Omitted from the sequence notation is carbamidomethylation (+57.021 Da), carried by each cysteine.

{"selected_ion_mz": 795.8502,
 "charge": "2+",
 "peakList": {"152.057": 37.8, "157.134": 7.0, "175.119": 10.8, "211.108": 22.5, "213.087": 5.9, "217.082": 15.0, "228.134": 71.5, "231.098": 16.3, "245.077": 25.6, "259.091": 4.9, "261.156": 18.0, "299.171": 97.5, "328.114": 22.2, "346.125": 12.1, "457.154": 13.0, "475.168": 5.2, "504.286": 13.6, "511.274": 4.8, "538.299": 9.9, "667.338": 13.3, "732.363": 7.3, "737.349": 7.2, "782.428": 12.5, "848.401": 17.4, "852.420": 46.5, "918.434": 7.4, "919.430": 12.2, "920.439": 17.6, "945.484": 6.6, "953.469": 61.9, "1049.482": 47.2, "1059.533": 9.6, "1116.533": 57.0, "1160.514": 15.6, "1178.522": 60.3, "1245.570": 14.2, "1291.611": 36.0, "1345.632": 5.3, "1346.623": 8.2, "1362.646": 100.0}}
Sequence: DETEYTGQETYVR (prob. 0.99)
Precursor mass error: +0.8 ppm
Matched intensity: 32%
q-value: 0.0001
Peaks accounted for: 175.119 (y1), 217.082 (a2), 245.077 (b2), 328.114 (b3-H2O), 346.125 (b3), 457.154 (b4-H2O), 475.168 (b4), 538.299 (y4), 667.338 (y5), 852.420 (y7), 953.469 (y8), 1116.533 (y9), 1245.570 (y10), 1346.623 (y11)

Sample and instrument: The sample comes from Caenorhabditis elegans. Proteins were digested with trypsin. The data come from Q Exactive. The peak lists were processed by MaxQuant, which moves fragments of known charge to their 1+ m/z.